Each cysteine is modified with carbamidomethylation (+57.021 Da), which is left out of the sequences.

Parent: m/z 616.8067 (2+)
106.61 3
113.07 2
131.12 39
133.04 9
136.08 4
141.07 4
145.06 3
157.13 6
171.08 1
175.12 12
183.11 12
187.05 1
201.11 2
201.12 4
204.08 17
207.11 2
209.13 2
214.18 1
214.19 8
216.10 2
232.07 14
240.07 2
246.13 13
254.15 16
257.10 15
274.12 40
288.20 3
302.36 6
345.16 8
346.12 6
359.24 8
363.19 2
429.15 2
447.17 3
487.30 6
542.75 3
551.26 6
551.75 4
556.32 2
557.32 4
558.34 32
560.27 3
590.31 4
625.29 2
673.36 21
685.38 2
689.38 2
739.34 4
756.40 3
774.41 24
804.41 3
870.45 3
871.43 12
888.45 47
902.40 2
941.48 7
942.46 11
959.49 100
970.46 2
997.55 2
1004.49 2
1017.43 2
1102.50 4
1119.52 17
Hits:
1. ICANTDAQALR: 0.99
Mods: only the fixed ones
Molecular formula: C49H85N17O18S
Mass error: +0.8 ppm
Explained intensity: 72%
From protein: Cell division protein FtsZ (ftsZ, A0A2S6EV62)
Protein's organism: Legionella pneumophila
Termini: one end was not made by the enzyme
Fragment matches: 959.49 y(9) | 888.45 y(8) | 274.12 b(2) | 558.34 y(5) | 774.41 y(7) | 673.36 y(6) | 1119.52 y(10) | 204.08 int CA-CO | 232.07 int CA | 246.13 a(2) | 175.12 y(1) | 871.43 y(8)-NH3 | 942.46 y(9)-NH3 | 133.04 imm. C(cam) | 359.24 y(3) | 345.16 b(3) | 941.48 y(9)-H2O | 346.12 int CAN | 487.30 y(4) | 551.26 y(10)-H2O 2+ | 551.75 y(10)-NH3 2+ | 1102.50 y(10)-NH3 | 288.20 y(2) | 870.45 y(8)-H2O | 560.27 y(10) 2+ | 447.17 int CANT | 756.40 y(7)-H2O | 216.10 int NT

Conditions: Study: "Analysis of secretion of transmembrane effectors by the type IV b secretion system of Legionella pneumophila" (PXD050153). The analysed material came from Legionella pneumophila. Cleaved with trypsin. Recorded with HCD fragmentation (instrument: Q Exactive).